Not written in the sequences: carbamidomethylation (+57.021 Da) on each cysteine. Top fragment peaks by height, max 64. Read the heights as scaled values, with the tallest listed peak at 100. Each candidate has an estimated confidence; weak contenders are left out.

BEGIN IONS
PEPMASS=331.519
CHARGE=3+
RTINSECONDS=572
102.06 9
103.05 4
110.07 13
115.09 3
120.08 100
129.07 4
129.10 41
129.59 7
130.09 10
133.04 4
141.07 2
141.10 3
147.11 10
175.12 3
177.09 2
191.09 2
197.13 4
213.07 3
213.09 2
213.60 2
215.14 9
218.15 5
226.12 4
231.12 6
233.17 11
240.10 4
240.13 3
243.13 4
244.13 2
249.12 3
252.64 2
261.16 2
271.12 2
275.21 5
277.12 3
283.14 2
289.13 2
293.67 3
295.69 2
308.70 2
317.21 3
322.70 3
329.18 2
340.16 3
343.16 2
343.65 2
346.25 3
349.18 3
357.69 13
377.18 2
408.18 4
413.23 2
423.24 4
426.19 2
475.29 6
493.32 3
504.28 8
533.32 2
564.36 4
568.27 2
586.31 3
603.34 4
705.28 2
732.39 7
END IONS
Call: FIEQEKAK
P(correct): 0.99
Modifications: none
Matched intensity: 63%
Bonds covered: 7 of 7
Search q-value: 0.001
Taxon: Homo sapiens
Measured neutral mass: 991.535 Da
Stretches of unproven order: none
Labelled peaks:
* 147.11 = y1
* 218.15 = y2
* 346.25 = y3
* 475.29 = y4
* 603.34 = y5
* 732.39 = y6
* 423.24 = y7^2+
* 261.16 = b2
* 129.10 = y1-H2O
* 130.09 = y1-NH3
* 586.31 = y5-NH3
* 293.67 = y5-NH3^2+
* 357.69 = y6-H2O^2+
* 233.17 = a2
* 215.14 = int(IE-CO)
* 243.13 = int(IE)
* 329.18 = int(EKA)
* 102.06 = Imm-E
* 120.08 = Imm-F

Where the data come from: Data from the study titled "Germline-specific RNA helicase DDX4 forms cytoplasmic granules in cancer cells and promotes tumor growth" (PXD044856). The sample analysed here came from Homo sapiens. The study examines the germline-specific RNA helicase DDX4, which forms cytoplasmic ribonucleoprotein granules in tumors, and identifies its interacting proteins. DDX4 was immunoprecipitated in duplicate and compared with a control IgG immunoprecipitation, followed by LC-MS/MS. Immunoprecipitation with anti-DDX4 or control IgG; peptides separated on a 15 cm C18 nano-column with a 40 min gradient on Easy-nLC1200 coupled to Q Exactive HF, data-dependent top-10 HCD. Conditions of this sample: treatment: anti-DDX4 immunoprecipitation; extract: immunoprecipitate. Cleaved with trypsin. Frag. method: HCD.